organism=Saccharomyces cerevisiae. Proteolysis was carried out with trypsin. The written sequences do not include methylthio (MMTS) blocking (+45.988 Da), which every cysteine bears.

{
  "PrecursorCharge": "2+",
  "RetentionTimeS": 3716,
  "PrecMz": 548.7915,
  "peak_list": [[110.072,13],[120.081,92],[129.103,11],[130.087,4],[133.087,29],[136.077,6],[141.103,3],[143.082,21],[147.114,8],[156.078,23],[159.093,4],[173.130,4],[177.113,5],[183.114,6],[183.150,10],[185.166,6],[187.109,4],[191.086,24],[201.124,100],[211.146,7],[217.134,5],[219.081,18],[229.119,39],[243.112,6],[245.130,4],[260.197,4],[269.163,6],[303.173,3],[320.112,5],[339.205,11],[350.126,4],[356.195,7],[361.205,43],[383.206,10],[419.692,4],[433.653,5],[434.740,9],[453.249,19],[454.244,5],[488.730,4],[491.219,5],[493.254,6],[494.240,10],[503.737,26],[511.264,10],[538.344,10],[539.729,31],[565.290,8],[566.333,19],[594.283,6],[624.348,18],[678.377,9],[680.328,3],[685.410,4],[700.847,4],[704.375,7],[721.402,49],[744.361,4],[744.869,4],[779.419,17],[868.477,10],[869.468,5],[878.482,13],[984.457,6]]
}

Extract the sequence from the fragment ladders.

The neutral mass of the precursor (m/z 548.7915, 2+) is 1095.568 Da.

Take water plus a proton (19.018) as the start and read the y series from the C-terminus:
y1 156.078: +137.060 = H
y2 269.163: +113.085 = L/I
y3 383.206: +114.043 = N
y4 511.264: +128.058 = Q
y5 624.348: +113.084 = L/I
y6 721.402: +97.054 = P
y7 868.477: +147.075 = F
Delta (MH+ - last y): 228.10 = a mass that would fit D + L/I, or E + V, or M + P, or N + N

What the steps support is <228.10>FPLQNLH; they leave the rest open. Leu and Ile weigh the same, so both are written L.

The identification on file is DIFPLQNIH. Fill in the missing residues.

DI accounts for the 228.10 gap (calc. 228.111).
Its calculated mass is 1095.571 Da, and the precursor gives 1095.568.

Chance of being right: 99%
Assignments: [(201.124, "a2"), (120.081, "Imm-F"), (721.402, "y6"), (361.205, "y6 2+"), (229.119, "b2"), (156.078, "y1"), (566.333, "int(PLQNI)"), (453.249, "int(PLQN)"), (624.348, "y5"), (110.072, "Imm-H"), (339.205, "int(PLQ)"), (494.240, "y4-NH3"), (183.150, "int(PL-CO)"), (511.264, "y4"), (868.477, "y7"), (383.206, "y3"), (434.740, "y7 2+"), (356.195, "int(LQN)"), (211.146, "int(PL)"), (704.375, "y6-NH3"), (269.163, "y2"), (243.112, "int(QN)"), (493.254, "y4-H2O"), (217.134, "int(FP-CO)"), (245.130, "int(FP)")]